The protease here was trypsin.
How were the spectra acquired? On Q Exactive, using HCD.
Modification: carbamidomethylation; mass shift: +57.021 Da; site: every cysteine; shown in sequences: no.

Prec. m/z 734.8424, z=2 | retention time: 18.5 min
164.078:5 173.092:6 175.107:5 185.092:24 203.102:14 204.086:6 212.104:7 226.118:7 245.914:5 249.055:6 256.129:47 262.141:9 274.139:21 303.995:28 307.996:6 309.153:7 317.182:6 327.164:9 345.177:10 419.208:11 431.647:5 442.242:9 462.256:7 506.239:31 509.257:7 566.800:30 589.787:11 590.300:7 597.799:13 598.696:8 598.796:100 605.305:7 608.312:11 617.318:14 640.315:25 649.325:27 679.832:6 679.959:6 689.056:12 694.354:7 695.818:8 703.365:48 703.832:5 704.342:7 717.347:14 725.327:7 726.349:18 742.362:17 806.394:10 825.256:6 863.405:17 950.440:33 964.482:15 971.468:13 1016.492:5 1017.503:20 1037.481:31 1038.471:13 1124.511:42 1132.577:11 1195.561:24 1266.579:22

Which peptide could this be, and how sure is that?
TTAASSSGSEQSLDK
Reliability: 99%

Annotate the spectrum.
[(175.107, "a2"), (185.092, "b2-H2O"), (203.102, "b2"), (256.129, "b3-H2O"), (262.141, "y2"), (274.139, "b3"), (317.182, "a4"), (327.164, "b4-H2O"), (345.177, "b4"), (462.256, "y4"), (806.394, "y7"), (863.405, "y8"), (950.440, "y9"), (1037.481, "y10"), (1124.511, "y11"), (1195.561, "y12"), (1266.579, "y13")]
Likely also present: ATTPQTQHVSPM(ox)R [z=2] - b2 173.092, y3 419.208, y4 506.239, y5 605.305, y6 742.362, b9 964.482, y8 971.468